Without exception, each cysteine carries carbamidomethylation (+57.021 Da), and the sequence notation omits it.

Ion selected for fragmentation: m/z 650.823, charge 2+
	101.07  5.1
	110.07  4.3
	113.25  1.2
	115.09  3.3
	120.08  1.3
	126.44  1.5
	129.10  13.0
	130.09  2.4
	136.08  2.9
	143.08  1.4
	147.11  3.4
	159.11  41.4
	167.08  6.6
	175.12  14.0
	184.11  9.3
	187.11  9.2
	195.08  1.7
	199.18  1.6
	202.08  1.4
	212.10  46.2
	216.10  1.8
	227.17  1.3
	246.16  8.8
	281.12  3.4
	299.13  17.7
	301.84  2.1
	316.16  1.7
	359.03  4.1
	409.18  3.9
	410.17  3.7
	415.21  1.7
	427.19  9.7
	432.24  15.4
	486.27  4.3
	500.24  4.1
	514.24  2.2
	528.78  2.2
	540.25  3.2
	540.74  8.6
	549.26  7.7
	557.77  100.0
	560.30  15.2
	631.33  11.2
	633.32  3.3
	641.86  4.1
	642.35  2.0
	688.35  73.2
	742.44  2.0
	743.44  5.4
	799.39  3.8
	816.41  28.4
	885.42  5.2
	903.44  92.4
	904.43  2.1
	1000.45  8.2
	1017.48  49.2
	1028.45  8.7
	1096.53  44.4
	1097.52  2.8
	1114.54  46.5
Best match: SVPNSQGAQWAR (secure, 99%)
Mods: none
Chemical formula: C55H85N19O18
Monoisotopic mass: 1299.6320 Da
Bond coverage: 10 of 11
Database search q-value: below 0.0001
Taxon: Sordaria macrospora
Observed mass: 1299.631 Da
Fragment annotation:
175.12	y1+
246.16	y2+
432.24	y3+
560.30	y4+
631.33	y5+
688.35	y6+
816.41	y7+
903.44	y8+
1017.48	y9+
1114.54	y10+
557.77	y10++
187.11	b2+
415.21	y3-NH3+
799.39	y7-NH3+
1000.45	y9-NH3+
500.24	y9-H2O++
1096.53	y10-H2O+
1097.52	y10-NH3+
549.26	y10-NH3++
159.11	a2+
184.11	PN-CO internal
202.08	NS internal
212.10	PN internal
216.10	SQ internal
281.12	PNS-H2O internal
299.13	PNS internal
427.19	PNSQ internal
101.07	imm Q

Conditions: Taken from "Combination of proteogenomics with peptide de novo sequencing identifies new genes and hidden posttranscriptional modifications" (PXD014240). Source species: Sordaria macrospora. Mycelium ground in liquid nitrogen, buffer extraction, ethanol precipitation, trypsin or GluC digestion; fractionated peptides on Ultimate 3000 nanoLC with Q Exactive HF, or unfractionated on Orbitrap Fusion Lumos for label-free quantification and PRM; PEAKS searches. Sample conditions: strain: R19027 (wild type); genotype: wild type; genome: PRJNA391581; material: mycelium; time: 7 days; medium: BMM liquid medium; method: trypsin digestion, pH 8. Protease: trypsin.